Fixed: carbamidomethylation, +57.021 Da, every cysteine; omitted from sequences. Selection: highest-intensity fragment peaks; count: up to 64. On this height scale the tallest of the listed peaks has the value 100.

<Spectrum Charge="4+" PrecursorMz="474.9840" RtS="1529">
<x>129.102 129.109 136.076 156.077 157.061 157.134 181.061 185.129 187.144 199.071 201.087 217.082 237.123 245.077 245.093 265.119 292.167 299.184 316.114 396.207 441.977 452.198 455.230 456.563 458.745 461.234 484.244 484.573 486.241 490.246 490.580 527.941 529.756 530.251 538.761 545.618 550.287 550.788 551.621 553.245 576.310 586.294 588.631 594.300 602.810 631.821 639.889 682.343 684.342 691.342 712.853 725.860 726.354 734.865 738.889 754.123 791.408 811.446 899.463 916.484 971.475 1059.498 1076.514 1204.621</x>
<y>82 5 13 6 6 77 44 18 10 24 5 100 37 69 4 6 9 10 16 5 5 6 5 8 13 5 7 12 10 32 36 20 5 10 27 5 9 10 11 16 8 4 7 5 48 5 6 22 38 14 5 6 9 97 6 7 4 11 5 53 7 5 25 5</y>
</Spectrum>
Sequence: DEAITYKCPKDREGKS (99%)
Modifications: only the fixed ones | Elemental formula: C79H129N23O29S | Theoretical neutral mass: 1895.9047 Da | Precursor mass error: +1.1 ppm | Explained intensity: 72% | Bonds covered: 9 of 15 | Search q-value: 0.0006 | Observed mass: 1895.907 Da
Peak annotations: 136.076 [imm. Y], 157.134 [int. AI-28], 185.129 [int. AI], 201.087 [int. EA], 217.082 [a2], 237.123 [int. TY-28], 245.077 [b2], 265.119 [int. TY], 292.167 [int. YK], 316.114 [b3], 396.207 [y13^4+], 452.198 [int. YKC], 456.563 [y11^3+], 458.745 [y8^2+], 490.246 [y12^3+], 490.580 [y12^3+ M+1], 527.941 [y13^3+], 529.756 [y9-18^2+], 530.251 [b5], 538.761 [y9^2+], 551.621 [y14^3+], 553.245 [int. TYKC], 576.310 [y5], 594.300 [y10-17^2+], 602.810 [y10^2+], 684.342 [y11^2+], 691.342 [y6], 725.860 [y12-18^2+], 726.354 [y12-17^2+], 734.865 [y12^2+], 791.408 [y13^2+], 899.463 [y8-17], 916.484 [y8], 1059.498 [y9-17], 1076.514 [y9], 1204.621 [y10]

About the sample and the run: The sample derives from Trichoplusia ni. Cleaved with Asp-N. Measured on Orbitrap Exploris 480 (HCD).